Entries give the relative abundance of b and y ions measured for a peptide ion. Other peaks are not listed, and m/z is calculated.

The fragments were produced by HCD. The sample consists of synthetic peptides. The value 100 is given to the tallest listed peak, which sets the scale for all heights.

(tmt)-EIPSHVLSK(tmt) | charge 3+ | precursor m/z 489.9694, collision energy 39
[359.213, 19.0] b1
[376.276, 22.0] y1
[397.224, 30.0] b5^2
[406.763, 2.0] y5^2
[446.758, 5.0] b6^2
[463.308, 63.0] y2
[472.297, 51.0] b2
[503.300, 1.0] b7^2
[555.348, 1.0] y8^2
[569.350, 7.0] b3
[576.392, 90.0] y3
[656.382, 100.0] b4
[675.460, 31.0] y4
[793.441, 8.0] b5

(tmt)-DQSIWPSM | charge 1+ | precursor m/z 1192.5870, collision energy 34
[237.090, 2.0] y2
[334.143, 7.0] y3
[345.197, 24.0] b1
[473.256, 25.0] b2
[520.222, 5.0] y4
[560.288, 100.0] b3
[673.372, 89.0] b4
[859.451, 36.0] b5
[1043.536, 1.0] b7

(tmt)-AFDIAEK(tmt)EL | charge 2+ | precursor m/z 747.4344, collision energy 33
[301.207, 1.6] b1
[448.276, 0.7] b2
[466.287, 0.2] y6^2
[563.303, 3.8] b3
[617.366, 1.3] b7^2
[618.402, 1.0] y3
[676.387, 0.8] b4
[681.887, 2.4] b8^2
[747.424, 100.0] b5
[818.482, 1.0] y5
[876.466, 0.6] b6
[931.566, 1.8] y6
[1046.593, 0.5] y7
[1193.661, 0.8] y8

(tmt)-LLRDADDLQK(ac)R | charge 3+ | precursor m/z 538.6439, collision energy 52
[175.119, 100.0] y1
[306.723, 9.0] b3^2
[343.254, 92.0] b1
[345.224, 22.0] y2
[364.237, 25.0] b4^2
[399.755, 4.0] b5^2
[456.338, 38.0] b2
[457.269, 37.0] b6^2
[473.283, 19.0] y3
[514.782, 72.0] b7^2
[571.324, 3.0] b8^2
[586.367, 33.0] y4
[701.394, 16.0] y5
[816.421, 6.0] y6
[887.458, 6.0] y7
[913.530, 5.0] b6
[1028.557, 8.0] b7